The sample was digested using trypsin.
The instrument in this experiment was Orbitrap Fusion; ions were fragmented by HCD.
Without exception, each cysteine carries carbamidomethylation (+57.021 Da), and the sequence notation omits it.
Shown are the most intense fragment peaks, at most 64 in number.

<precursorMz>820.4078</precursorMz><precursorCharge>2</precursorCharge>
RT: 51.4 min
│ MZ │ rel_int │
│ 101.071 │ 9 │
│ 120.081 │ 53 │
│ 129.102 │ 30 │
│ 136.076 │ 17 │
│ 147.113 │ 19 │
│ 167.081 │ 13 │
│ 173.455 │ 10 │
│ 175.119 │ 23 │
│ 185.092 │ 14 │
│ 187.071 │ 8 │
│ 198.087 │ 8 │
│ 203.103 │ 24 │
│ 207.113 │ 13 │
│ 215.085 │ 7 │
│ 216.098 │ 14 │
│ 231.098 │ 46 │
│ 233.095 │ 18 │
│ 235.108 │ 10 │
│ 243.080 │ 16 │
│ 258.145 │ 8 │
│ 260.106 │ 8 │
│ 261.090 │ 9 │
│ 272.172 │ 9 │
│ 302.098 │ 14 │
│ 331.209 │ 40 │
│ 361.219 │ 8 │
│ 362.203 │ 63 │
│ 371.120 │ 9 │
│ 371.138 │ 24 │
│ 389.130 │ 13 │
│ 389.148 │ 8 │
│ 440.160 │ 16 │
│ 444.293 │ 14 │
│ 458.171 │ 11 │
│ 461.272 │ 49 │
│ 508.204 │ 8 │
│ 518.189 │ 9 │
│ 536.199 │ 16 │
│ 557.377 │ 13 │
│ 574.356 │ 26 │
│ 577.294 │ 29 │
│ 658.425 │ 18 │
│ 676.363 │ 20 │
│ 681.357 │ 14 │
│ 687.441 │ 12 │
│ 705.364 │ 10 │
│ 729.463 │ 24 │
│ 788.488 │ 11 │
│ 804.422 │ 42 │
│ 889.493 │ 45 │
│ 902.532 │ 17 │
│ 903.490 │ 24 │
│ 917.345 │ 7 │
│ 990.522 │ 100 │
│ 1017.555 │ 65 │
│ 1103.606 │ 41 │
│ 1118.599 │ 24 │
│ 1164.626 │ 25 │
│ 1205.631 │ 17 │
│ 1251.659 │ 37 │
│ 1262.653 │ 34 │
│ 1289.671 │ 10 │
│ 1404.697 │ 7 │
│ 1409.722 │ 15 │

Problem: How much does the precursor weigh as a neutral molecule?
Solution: Evaluating 2 × (m/z − 1.00728) gives 1638.801 Da.

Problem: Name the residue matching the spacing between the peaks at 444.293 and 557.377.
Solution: A difference of 113.084 is observed; it matches leucine or isoleucine (L/I), residue mass 113.084.

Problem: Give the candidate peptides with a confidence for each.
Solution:
* TEFGSTQCATLIGVR [99%]

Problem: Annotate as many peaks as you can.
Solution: 1017.555 (y9), 120.081 (immonium F), 231.098 (b2), 889.493 (y8), 331.209 (y3), 1262.653 (y12), 1118.599 (y10), 203.103 (a2), 729.463 (y7), 175.119 (y1), 658.425 (y6), 1205.631 (y11), 1409.722 (y13), 444.293 (y4), 557.377 (y5), 705.364 (y13^2), 101.071 (immonium Q)
Looks chimeric with: EMQSFDNTLIVSQK [z=2] - 147.113 (y1), 261.090 (b2), 362.203 (y3), 389.148 (b3), 461.272 (y4), 574.356 (y5), 687.441 (y6), 788.488 (y7), 902.532 (y8), 1164.626 (y10), 1251.659 (y11)